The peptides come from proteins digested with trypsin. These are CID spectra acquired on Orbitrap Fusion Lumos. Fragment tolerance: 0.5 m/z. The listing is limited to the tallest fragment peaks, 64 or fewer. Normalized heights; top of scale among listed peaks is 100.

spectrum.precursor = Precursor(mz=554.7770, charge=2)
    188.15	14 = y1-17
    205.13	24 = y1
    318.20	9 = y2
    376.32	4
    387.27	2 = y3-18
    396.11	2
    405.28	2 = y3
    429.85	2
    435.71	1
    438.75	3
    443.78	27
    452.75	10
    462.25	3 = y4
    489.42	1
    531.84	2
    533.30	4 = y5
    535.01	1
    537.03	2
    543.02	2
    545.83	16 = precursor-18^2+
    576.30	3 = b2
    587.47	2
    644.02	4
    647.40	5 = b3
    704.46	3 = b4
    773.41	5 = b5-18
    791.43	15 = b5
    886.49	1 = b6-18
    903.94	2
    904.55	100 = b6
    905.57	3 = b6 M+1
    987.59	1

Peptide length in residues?
Residue count: 7.

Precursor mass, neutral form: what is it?
1107.539 Da = 2 × (m/z − 1.00728).

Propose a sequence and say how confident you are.
[TMT6plex]-C[Carbamidomethyl]WAGSLW - 0.99

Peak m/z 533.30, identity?
m/z 533.30 represents y5, namely the last 5 residues (AGSLW), charge 1+.

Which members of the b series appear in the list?
b2, b3, b4, b5 and b6.